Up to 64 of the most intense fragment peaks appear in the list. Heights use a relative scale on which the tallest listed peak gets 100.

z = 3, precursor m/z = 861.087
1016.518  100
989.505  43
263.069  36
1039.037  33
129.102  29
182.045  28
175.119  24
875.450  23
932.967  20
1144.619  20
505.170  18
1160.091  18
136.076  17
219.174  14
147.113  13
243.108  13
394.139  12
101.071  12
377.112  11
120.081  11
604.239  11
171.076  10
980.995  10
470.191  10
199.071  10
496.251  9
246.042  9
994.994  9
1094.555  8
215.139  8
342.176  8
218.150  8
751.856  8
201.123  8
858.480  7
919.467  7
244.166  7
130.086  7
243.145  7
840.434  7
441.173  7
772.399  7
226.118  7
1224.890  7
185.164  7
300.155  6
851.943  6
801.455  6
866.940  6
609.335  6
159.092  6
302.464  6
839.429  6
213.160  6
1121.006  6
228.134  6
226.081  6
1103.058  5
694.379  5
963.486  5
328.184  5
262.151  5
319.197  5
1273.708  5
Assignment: DM(+15.99)NQVLDAYENKKPFYLYTGR [99%]
Intensity explained: 65%; Protein: Tryptophan--tRNA ligase, cytoplasmic (WARS1, P23381); Residues: 142-162; Species: Homo sapiens
Fragment ions: y(1) 175.12; y(4) 496.25; y(5) 609.34; y(6) 772.40; y(7) 919.47; y(8) 1016.52; y(9) 1144.62; y(14)++ 875.45; y(15)++ 932.97; y(16)++ 989.51; y(17)++ 1039.04; y(19)++ 1160.09; b(2) 263.07; b(3) 377.11; b(4) 505.17; b(5) 604.24; y(14)-NH3++ 866.94; y(16)-NH3++ 981.00; y(18)-NH3++ 1094.56; b(2)-CH4SO 199.07; b(4)-CH4SO 441.17; VL-CO internal 185.16; VL internal 213.16; QV internal 228.13; NQ internal 243.11; NK internal 243.15; LDA internal 300.16; VLD internal 328.18; NQV internal 342.18; immonium Q 101.07; immonium F 120.08; immonium Y 136.08

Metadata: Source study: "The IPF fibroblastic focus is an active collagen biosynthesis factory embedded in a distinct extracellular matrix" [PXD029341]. This one is from Homo sapiens. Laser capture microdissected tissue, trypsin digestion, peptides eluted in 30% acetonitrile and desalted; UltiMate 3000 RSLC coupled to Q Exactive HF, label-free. Experimental condition: material: lung tissue, laser capture microdissected; clinical group: non-fibrotic control. The proteins underwent trypsin digestion. Instrument: Q Exactive HF (fragmentation by HCD).